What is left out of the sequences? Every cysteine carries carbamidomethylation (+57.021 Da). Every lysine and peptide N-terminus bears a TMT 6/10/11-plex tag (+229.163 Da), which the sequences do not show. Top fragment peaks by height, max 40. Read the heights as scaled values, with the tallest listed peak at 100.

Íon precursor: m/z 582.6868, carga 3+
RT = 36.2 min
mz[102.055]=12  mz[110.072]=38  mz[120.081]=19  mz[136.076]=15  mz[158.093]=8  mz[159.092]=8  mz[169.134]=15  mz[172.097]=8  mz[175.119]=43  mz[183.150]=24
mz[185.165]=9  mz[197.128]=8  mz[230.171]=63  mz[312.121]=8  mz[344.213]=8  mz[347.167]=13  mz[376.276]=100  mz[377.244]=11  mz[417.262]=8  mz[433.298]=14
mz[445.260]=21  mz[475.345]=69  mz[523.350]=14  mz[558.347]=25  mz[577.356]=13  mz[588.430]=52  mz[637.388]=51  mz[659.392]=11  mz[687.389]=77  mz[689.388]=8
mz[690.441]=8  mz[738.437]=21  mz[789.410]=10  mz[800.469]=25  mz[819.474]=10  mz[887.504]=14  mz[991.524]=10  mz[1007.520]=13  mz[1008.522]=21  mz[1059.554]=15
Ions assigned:
y1 376.276
y2 475.345
y3 588.430
b1 344.213
b2 445.260
b3 558.347
b4 687.389
b5 800.469
b6 887.504
b8 1059.554
a2 417.262
a4 659.392
imm E 102.055
intact tag 230.171
Peptide: NTLELSN(deam)GVIVK
Est. probability: 95%
Modifications: deamidation on N7
Formula: C72[13C]8H138N16[15N]2O24
Intensity explained: 54%
Neutral mass: 1745.039 Da

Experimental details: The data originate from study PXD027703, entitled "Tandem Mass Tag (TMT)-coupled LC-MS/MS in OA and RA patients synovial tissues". Sample source (organism): Homo sapiens. The sample: run type: fraction series; material: synovial tissue; mixed groups: rheumatoid arthritis pools and osteoarthritis pools; extract: high pH reversed-phase peptide fraction. The peptides come from proteins digested with trypsin. MS/MS on Q Exactive, fragmentation by HCD.